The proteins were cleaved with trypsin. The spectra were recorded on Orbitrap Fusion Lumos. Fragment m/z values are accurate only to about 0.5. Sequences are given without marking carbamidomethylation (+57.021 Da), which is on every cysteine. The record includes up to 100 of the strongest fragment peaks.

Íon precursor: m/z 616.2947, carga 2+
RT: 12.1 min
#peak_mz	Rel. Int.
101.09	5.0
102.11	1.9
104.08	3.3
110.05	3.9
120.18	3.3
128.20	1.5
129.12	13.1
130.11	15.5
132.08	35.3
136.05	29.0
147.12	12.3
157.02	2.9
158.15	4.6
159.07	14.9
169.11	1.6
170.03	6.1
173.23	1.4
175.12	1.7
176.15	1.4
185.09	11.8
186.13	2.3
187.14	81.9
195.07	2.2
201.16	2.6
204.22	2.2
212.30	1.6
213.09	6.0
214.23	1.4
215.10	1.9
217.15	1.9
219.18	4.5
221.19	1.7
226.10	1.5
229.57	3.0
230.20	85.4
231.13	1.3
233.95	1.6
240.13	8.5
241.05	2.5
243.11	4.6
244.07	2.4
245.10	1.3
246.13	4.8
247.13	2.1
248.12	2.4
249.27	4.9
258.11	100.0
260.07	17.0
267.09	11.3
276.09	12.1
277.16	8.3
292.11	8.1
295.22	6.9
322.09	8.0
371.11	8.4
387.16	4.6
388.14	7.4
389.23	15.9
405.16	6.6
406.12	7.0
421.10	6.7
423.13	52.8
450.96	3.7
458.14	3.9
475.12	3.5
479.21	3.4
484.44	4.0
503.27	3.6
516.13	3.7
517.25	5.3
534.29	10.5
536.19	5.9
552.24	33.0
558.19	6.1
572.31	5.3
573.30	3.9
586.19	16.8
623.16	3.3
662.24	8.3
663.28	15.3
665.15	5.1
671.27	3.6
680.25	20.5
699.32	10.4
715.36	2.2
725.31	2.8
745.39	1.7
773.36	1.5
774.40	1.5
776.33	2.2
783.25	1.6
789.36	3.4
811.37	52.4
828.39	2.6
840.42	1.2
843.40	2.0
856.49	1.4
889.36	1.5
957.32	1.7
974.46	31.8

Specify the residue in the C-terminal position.
That is lysine (K).

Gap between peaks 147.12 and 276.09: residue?
The gap is 128.97, which matches glutamate (E), residue mass 129.04.

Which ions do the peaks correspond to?
147.12 = y1; 276.09 = y2; 389.23 = y3; 552.24 = y4; 811.37 = y6; 974.46 = y7; 258.11 = b2; 421.10 = b3; 129.12 = y1-H2O; 130.11 = y1-NH3; 371.11 = y3-H2O; 240.13 = b2-H2O; 662.24 = b5-H2O; 230.20 = a2; 534.29 = y4-H2O or b4-H2O; 663.28 = b5-NH3 or y5-NH3; 680.25 = b5 or y5; 104.08 = Imm-M; 136.05 = Imm-Y; 159.07 = Imm-W

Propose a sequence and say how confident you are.
* AWYMQYLEK (0.99)